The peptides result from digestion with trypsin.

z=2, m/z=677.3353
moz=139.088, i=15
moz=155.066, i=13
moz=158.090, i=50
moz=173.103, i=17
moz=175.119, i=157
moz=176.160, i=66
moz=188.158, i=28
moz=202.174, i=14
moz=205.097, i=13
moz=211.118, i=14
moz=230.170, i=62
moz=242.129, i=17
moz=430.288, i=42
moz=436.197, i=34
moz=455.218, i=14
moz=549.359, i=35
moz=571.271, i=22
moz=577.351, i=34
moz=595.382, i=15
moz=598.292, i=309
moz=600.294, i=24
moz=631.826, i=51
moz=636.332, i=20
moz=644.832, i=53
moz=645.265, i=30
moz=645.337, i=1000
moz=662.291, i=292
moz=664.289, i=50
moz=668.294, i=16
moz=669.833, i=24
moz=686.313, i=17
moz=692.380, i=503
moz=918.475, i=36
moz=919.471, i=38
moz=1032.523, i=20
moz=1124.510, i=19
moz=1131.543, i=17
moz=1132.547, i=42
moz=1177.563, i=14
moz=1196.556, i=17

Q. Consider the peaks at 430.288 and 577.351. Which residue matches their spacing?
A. The two peaks differ by 147.063; this matches phenylalanine (F), residue mass 147.068.

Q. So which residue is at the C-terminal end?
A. Arginine, R.

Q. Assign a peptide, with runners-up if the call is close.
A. (tmt)-SLFDPEGGM(ox)R
Posterior probability: 0.99

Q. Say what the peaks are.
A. {"y1-NH3": 158.090, "y1": 175.119, "intact tag": 230.170, "b2": 430.288, "y4": 436.197, "a3": 549.359, "b3": 577.351, "y6-CH4SO": 598.292, "y6-NH3": 645.265, "parent-CH4SO²⁺": 645.337, "y6": 662.291, "b4": 692.380, "b6": 918.475, "b6 isotope": 919.471, "b8": 1032.523}

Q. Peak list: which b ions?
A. b2, b3, b4, b6 and b8.